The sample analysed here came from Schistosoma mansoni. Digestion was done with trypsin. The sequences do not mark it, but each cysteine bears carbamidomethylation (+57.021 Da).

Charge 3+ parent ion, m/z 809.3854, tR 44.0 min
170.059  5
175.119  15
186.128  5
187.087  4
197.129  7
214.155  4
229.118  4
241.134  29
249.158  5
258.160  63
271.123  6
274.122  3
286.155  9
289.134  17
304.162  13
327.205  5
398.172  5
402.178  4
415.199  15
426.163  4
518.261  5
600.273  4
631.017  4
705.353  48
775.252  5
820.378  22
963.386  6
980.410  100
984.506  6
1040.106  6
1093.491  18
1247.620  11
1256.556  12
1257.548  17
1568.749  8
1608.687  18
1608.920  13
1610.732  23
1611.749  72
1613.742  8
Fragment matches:
175.119 y1 +R
304.162 y2 +E
705.353 y6
820.378 y7 +D
980.410 y8 +C
1093.491 y9 +I
1256.556 y10 +Y
286.155 b2 +WV
415.199 b3 +E
402.178 y7-NH3^2+
963.386 y8-NH3
258.160 a2
229.118 int VE
274.122 int IC
289.134 int CK
327.205 int KPT
518.261 int PTGVY
Candidates: {"WVEICKPTGVYICDGSKEER": "99%"}
PTMs: only the fixed ones
Formula: C105H164N28O34S2
Calculated mass: 2425.1406 Da
Precursor mass error: -2.6 ppm
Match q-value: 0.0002
Protein: phosphoenolpyruvate carboxykinase (GTP) (G4V721)
Residues: 35-54
Stretches of unproven order: W1-V2, I4-V10, G15-E18